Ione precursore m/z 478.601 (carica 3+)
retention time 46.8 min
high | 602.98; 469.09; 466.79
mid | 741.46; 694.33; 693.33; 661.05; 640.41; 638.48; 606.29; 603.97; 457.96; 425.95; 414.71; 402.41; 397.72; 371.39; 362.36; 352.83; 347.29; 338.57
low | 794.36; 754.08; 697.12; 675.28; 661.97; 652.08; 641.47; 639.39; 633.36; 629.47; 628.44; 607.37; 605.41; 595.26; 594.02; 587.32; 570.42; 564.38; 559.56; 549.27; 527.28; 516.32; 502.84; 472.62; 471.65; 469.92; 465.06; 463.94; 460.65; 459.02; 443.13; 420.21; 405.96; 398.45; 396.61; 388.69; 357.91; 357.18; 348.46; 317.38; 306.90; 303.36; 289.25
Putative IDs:
1. IGKVEITSGSDLSK (99%)
Molecular formula: C61H108N16O23
Backbone bonds with an ion: 6 of 13
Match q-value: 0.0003
Protein's organism: Magallana gigas
Neutral mass: 1432.781 Da
Stretches of unproven order: G2-E5, S10-K14
Peak identities:
347.29	y3 or y7^2
362.36	b7-18^2
371.39	b7^2
397.72	y8^2
414.71	b8^2
527.28	b5
549.27	y5
606.29	y6
607.37	y6 iso1
640.41	b6
641.47	b6 iso1
661.05	y13^2
693.33	y7
694.33	y7 iso1
741.46	b7
794.36	y8

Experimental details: The sample derives from Magallana gigas. The sample: material: gill mitochondria; extract: phosphoprotein-enriched mitochondrial proteins. Digestion: trypsin. Peptides were fragmented with CID. Fragment m/z values are accurate only to about 0.5.